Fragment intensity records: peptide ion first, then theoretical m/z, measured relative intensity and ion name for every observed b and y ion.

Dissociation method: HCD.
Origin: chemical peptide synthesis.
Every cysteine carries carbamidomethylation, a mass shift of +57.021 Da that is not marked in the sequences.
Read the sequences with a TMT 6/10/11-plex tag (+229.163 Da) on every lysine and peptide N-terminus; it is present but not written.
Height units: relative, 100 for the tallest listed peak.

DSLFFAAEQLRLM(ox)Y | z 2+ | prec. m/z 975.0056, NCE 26
182.08	5	y1
329.12	17	y2
345.20	100	b1
432.23	32	b2
442.20	10	y3
545.31	63	b3
598.30	22	y4
692.38	58	b4
711.39	10	y5
754.41	43	b11++
810.95	31	b12++
839.45	91	b5
884.47	71	b13++
910.49	48	b6
968.49	29	y7
981.52	28	b7
1039.52	28	y8
1110.57	45	b8
1238.63	9	b9
1257.63	23	y10
1404.70	17	y11

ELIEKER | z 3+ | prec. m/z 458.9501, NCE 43
175.12	100	y1
304.16	3	y2
331.21	27	y3++
359.21	46	b1
472.30	50	b2
508.82	14	y6++
536.34	13	b5++
585.38	20	b3
600.87	18	b6++
714.42	14	b4
790.46	4	y4

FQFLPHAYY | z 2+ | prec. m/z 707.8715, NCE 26
345.14	2	y2
377.24	1	b1
416.18	1	y3
500.28	83	b6++
505.30	2	b2
535.80	100	b7++
553.24	3	y4
617.33	52	b8++
650.29	19	y5
652.37	13	b3
763.38	1	y6
765.45	60	b4
862.50	4	b5
999.56	7	b6
1070.60	2	b7